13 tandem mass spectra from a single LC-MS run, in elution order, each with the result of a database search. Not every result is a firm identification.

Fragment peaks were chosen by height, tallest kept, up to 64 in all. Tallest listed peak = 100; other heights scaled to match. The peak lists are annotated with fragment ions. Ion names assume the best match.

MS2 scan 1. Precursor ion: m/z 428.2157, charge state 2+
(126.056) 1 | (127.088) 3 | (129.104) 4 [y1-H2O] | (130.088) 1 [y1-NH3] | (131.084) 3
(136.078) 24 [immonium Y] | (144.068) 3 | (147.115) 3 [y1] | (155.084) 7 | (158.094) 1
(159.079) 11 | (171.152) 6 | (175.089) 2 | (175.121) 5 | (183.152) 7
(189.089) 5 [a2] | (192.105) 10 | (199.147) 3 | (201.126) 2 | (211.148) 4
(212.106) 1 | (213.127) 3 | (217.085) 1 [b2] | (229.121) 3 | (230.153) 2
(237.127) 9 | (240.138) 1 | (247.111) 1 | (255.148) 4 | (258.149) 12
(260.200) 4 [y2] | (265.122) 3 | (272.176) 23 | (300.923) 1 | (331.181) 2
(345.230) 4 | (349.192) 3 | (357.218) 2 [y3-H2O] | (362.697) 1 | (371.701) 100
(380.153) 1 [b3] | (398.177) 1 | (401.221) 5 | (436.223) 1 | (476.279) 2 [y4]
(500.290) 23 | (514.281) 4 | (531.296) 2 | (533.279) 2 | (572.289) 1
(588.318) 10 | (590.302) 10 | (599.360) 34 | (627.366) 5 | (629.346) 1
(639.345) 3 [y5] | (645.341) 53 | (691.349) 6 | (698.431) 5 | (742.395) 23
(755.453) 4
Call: DTYTDIK (prob. 90%)
Chemical formula: C37H58N8O15; Cleavages seen: 4 of 6
Probable second peptide in the scan: TGVVVEPR (2+, m/z 428.76): 159.079 (b2); 175.121 (y1); 258.149 (b3); 272.176 (y2); 401.221 (y3); 500.290 (y4); 599.360 (y5); 698.431 (y6); 755.453 (y7)

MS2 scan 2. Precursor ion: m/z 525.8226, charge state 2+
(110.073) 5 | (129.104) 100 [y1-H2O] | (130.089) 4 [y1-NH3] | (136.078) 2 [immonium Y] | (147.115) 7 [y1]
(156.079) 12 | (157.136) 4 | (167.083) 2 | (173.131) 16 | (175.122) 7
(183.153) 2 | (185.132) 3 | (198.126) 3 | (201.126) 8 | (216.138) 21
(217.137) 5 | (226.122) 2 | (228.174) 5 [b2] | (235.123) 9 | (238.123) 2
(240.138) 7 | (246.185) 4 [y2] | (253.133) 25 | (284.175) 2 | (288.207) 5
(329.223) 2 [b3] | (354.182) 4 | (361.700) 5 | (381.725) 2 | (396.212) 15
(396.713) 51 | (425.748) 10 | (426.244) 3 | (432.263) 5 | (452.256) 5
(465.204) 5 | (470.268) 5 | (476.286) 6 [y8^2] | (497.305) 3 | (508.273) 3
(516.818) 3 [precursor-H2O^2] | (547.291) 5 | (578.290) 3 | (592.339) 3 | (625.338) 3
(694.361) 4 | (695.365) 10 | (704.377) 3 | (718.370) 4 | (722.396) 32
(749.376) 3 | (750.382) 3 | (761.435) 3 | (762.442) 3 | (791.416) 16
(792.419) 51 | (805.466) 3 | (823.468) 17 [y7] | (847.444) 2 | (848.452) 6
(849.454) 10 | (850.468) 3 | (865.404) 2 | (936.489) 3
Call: VKTYEAIVK (prob. 90%)
Chemical formula: C49H83N11O14; Cleavages seen: 5 of 8
Probable second peptide in the scan: GSIPFDKER (2+, m/z 524.78): 175.122 (y1); 432.263 (y3); 547.291 (y4); 694.361 (y5); 791.416 (y6)

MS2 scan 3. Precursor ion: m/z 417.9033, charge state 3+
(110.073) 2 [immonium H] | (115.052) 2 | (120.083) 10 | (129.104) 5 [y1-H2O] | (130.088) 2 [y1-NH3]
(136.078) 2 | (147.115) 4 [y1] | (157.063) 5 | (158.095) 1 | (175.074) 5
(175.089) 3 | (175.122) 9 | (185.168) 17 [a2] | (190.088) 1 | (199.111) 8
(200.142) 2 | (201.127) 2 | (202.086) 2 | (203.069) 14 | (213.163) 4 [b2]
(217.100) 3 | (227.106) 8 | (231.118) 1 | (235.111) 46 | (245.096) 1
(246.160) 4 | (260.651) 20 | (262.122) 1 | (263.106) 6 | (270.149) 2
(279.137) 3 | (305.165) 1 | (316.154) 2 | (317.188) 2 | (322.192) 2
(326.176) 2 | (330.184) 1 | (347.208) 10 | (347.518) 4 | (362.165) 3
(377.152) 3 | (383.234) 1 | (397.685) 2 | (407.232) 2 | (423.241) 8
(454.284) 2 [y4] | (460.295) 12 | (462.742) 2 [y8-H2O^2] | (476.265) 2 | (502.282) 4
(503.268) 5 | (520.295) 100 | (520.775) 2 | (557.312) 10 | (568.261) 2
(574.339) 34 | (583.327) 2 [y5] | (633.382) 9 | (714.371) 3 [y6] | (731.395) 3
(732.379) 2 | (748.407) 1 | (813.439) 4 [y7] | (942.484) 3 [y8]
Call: LVPEVMEHAVK (prob. 90%)
Chemical formula: C56H94N14O16S; Cleavages seen: 7 of 10
Probable second peptide in the scan: DFNLTAR (2+, m/z 418.72): 175.122 (y1); 246.160 (y2); 263.106 (b2); 347.208 (y3); 377.152 (b3); 460.295 (y4); 574.339 (y5)

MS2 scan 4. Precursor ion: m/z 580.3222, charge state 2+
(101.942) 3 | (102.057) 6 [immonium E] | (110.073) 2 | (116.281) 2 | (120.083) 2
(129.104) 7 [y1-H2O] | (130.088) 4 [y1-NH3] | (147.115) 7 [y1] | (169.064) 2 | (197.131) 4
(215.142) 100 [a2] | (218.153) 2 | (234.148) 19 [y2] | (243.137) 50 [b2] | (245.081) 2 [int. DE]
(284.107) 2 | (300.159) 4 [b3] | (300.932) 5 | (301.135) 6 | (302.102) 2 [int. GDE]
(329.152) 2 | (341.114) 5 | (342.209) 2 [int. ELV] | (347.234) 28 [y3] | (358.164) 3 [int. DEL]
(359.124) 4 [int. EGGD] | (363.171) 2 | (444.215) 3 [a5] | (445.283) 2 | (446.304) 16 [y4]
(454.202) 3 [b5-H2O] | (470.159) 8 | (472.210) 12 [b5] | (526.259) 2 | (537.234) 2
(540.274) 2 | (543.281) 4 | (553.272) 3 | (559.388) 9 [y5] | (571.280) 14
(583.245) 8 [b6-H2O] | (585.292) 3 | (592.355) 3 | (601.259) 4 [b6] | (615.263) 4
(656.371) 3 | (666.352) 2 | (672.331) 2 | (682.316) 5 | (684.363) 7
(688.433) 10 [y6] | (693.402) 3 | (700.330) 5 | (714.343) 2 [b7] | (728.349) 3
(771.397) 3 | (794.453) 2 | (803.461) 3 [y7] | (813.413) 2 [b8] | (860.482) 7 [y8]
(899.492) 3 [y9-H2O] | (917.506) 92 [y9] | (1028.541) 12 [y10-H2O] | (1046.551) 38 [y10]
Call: IEGGDELVLSK (prob. 99%)
Chemical formula: C50H86N12O19; Cleavages seen: 10 of 10

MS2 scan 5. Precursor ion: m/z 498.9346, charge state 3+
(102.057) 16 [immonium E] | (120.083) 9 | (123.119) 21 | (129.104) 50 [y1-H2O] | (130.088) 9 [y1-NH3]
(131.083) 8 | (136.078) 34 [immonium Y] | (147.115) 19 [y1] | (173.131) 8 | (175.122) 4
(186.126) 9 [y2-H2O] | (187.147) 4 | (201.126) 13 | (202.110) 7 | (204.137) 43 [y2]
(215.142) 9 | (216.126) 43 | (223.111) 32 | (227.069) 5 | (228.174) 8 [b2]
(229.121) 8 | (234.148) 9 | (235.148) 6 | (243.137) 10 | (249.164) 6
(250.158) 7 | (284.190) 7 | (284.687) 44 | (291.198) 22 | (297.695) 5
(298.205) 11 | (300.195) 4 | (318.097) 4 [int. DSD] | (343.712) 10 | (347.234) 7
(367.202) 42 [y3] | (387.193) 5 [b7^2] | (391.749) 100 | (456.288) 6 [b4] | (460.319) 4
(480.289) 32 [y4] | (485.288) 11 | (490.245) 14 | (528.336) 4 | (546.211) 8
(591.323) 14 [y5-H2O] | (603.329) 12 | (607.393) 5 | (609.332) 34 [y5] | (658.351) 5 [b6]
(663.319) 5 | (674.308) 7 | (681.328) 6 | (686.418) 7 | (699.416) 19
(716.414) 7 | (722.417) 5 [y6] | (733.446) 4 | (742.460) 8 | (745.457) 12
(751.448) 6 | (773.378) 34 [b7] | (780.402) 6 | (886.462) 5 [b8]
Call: VKLDSDDLELYGK (prob. 99%)
Chemical formula: C66H107N15O24; Cleavages seen: 9 of 12

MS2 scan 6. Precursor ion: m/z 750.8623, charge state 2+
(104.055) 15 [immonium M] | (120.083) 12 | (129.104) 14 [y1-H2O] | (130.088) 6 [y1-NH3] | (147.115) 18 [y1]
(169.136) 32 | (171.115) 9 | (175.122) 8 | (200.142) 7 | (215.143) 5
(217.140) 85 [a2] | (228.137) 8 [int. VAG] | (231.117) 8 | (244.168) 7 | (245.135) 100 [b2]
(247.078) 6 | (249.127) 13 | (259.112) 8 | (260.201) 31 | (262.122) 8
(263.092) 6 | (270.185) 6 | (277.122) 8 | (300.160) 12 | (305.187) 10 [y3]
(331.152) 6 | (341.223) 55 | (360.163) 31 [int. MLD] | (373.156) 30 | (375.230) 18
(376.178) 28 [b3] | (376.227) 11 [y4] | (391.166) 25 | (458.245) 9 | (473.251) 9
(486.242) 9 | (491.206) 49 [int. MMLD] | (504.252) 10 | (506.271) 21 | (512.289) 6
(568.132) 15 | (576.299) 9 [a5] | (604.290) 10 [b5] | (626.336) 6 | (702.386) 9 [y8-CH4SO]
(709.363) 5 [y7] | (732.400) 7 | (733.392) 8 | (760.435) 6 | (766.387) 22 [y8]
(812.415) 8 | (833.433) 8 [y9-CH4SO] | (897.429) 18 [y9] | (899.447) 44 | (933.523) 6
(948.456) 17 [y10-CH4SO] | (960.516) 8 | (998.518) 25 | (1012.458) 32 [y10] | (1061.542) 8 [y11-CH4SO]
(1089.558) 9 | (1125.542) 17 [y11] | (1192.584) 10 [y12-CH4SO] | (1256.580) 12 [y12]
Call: LMMLDMGSM(ox)VAGTK (prob. 99%)
Chemical formula: C61H109N15O20S4; Cleavages seen: 9 of 13

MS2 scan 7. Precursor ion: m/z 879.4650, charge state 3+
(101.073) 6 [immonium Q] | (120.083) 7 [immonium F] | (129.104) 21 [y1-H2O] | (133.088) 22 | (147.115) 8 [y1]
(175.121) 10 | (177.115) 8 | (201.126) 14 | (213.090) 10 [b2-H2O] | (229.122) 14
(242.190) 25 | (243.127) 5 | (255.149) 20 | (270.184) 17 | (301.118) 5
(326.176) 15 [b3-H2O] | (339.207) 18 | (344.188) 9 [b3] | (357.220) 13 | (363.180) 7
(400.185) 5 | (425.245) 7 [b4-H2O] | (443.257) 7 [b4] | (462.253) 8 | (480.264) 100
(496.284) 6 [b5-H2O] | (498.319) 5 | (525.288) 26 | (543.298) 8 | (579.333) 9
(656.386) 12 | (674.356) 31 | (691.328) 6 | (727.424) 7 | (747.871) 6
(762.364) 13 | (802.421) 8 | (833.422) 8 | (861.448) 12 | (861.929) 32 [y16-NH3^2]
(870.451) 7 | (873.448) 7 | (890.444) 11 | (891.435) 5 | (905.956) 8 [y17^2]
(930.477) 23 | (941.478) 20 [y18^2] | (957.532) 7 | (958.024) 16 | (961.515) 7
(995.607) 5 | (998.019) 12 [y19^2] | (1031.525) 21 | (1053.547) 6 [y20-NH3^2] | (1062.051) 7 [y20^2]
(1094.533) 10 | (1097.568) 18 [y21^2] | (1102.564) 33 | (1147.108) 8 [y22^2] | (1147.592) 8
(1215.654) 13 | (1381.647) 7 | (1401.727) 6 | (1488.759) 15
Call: ETIVAQLAADTSTAEGDKQTFLAQK (prob. 90%)
Chemical formula: C113H186N30O42; Cleavages seen: 7 of 24

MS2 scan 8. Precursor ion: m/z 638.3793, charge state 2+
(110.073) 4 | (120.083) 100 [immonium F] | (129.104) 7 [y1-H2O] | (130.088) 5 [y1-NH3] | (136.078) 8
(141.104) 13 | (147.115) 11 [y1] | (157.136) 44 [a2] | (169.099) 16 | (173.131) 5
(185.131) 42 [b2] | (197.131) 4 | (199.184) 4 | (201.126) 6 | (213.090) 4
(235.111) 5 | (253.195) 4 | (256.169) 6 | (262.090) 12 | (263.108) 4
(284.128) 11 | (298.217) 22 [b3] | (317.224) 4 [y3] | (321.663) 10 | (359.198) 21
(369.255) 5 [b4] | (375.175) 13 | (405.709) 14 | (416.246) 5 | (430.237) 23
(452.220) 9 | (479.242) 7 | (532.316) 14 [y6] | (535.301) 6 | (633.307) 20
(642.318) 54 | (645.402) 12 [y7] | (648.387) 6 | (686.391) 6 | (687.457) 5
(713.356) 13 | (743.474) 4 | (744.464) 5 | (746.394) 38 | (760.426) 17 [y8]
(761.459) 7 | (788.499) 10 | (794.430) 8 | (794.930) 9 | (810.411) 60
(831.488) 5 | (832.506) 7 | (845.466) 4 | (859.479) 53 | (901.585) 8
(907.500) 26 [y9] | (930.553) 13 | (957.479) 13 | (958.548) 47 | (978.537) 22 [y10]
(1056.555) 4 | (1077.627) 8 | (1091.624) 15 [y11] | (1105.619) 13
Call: AILAFDLGGTAVK (prob. 99%)
Chemical formula: C59H98N14O17; Cleavages seen: 8 of 12
Probable second peptide in the scan: VDRFDIIVFPAPDAPDK (3+, m/z 639.01): 359.198 (y3); 430.237 (y4); 633.307 (b5); 642.318 (y6); 713.356 (y7); 746.394 (b6); 810.411 (y8); 859.479 (b7); 957.479 (y9); 958.548 (b8); 1056.555 (y10); 1105.619 (b9)

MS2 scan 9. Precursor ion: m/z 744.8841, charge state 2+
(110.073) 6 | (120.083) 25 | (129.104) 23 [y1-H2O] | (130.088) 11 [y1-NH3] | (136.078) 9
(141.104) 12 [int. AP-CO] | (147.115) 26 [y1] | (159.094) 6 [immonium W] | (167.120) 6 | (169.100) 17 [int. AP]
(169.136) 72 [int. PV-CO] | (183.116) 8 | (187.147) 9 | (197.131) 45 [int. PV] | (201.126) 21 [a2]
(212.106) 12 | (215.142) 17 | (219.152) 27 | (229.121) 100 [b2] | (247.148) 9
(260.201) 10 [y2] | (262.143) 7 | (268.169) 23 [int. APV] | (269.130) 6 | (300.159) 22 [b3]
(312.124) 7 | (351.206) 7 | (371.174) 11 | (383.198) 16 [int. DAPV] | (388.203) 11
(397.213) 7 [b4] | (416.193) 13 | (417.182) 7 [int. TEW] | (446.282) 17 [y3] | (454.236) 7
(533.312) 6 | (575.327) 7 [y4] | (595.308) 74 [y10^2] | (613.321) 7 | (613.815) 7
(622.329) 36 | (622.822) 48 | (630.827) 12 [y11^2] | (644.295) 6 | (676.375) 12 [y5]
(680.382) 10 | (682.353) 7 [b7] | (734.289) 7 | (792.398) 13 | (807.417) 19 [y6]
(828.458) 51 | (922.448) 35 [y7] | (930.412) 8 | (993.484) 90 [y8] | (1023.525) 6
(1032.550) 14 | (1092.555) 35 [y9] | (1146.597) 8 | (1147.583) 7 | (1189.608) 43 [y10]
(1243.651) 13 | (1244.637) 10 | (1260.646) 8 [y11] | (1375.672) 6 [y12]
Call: LDAPVADMTEWIK (prob. 99%)
Chemical formula: C67H105N15O21S; Cleavages seen: 12 of 12
Probable second peptide in the scan: VFPNGFPQDLLDK (2+, m/z 745.40): 247.148 (b2); 262.143 (y2); 828.458 (y7); 1032.550 (y9); 1146.597 (y10); 1243.651 (y11)

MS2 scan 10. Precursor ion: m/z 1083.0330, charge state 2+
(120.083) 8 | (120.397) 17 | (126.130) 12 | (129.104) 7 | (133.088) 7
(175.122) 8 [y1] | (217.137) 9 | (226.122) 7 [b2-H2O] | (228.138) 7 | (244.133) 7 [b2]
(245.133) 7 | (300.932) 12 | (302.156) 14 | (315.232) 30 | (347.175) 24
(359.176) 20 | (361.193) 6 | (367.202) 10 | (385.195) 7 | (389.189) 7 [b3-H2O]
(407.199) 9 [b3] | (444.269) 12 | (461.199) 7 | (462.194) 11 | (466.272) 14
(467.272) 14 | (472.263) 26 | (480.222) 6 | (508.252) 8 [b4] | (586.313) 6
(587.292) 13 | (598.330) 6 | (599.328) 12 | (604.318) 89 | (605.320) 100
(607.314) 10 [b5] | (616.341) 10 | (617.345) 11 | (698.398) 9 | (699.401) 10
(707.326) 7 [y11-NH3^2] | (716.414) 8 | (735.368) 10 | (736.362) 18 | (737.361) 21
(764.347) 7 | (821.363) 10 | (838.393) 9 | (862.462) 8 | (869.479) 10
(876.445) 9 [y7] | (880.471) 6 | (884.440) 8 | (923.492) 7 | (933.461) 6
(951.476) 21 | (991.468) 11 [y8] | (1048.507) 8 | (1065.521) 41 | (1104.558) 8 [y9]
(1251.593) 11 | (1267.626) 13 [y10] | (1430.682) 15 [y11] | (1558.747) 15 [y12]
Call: DKYTVQYYIDMAQELER (prob. 90%)
Chemical formula: C96H145N23O32S; Cleavages seen: 10 of 16

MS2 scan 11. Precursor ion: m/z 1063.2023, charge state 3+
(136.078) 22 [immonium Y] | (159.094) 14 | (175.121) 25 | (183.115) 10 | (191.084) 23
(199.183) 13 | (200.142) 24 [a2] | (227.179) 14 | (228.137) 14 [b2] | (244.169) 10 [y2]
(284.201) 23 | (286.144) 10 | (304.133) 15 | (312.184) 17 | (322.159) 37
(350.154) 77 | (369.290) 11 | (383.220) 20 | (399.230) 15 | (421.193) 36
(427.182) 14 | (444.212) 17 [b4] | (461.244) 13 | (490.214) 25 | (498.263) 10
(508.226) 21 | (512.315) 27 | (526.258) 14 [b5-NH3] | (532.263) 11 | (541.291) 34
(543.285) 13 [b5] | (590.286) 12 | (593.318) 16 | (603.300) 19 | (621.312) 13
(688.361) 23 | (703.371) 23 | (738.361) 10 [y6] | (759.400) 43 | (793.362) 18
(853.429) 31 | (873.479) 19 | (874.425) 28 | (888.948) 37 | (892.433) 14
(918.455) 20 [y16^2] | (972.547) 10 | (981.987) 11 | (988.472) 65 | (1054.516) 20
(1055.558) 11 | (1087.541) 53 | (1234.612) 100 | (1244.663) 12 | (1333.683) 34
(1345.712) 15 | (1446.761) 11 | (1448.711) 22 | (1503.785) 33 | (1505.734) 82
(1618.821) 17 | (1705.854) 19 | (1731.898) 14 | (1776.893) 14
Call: QVTDVLSDLYFAPTVESEENLVNENHPK (prob. 60%)
Probable second peptide in the scan: YWASLGDVFVNDAFGTAHR (2+, m/z 1063.52): 175.121 (y1); 312.184 (y2); 350.154 (b2); 383.220 (y3); 421.193 (b3); 508.226 (b4); 541.291 (y5); 621.312 (b5); 688.361 (y6); 759.400 (y7); 793.362 (b7); 874.425 (y8); 892.433 (b8); 988.472 (y9); 1087.541 (y10); 1234.612 (y11); 1333.683 (y12); 1448.711 (y13); 1505.734 (y14); 1618.821 (y15); 1705.854 (y16); 1776.893 (y17)

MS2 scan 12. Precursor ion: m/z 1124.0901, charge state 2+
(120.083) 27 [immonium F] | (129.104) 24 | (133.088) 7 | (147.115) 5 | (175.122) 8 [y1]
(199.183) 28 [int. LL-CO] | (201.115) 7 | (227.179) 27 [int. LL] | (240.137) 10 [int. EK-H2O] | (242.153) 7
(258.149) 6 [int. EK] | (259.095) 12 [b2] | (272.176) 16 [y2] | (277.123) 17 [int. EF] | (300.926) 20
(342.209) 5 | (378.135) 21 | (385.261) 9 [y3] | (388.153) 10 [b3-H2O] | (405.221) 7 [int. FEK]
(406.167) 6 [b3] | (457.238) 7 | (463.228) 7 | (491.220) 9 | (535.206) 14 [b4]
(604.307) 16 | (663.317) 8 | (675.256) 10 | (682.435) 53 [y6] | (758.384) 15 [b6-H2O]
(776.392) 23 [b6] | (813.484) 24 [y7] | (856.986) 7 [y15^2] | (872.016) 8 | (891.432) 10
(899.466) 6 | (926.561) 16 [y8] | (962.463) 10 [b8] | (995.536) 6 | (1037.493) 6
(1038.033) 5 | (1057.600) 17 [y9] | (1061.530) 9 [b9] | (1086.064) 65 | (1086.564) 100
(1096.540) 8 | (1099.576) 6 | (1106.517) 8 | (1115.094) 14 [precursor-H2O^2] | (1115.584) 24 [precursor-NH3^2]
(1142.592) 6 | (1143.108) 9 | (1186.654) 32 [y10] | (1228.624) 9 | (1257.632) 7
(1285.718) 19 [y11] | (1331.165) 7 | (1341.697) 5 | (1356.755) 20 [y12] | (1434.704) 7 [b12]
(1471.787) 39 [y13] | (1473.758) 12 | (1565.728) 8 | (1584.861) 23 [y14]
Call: EEFEKIDAVEMLMPSLLPR (prob. 99%)
Chemical formula: C100H163N23O31S2; Cleavages seen: 15 of 18

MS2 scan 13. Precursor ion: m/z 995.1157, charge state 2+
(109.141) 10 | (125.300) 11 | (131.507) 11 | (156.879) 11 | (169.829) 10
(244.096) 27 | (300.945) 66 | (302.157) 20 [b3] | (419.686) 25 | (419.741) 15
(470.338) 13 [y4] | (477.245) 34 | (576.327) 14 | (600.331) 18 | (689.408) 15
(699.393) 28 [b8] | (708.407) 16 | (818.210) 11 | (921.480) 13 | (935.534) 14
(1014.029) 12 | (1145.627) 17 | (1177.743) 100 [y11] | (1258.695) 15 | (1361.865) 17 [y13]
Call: MAVVGGIAIPGVNINLPIIK (prob. 90%)
Chemical formula: C92H161N23O23S; Cleavages seen: 5 of 19

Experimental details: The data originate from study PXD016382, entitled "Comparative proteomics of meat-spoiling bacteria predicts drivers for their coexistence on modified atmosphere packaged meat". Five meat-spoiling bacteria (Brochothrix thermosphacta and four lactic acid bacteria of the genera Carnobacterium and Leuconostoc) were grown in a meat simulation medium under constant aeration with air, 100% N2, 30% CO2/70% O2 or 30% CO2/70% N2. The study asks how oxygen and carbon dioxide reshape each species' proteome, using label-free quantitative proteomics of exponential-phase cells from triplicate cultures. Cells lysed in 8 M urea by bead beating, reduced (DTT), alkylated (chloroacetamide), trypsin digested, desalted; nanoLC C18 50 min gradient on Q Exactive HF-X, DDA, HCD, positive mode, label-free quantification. The sample: material: bacterial cells; medium: meat simulation medium; time: exponential growth phase. enzyme=trypsin. Data were collected with HCD fragmentation on Q Exactive HF-X.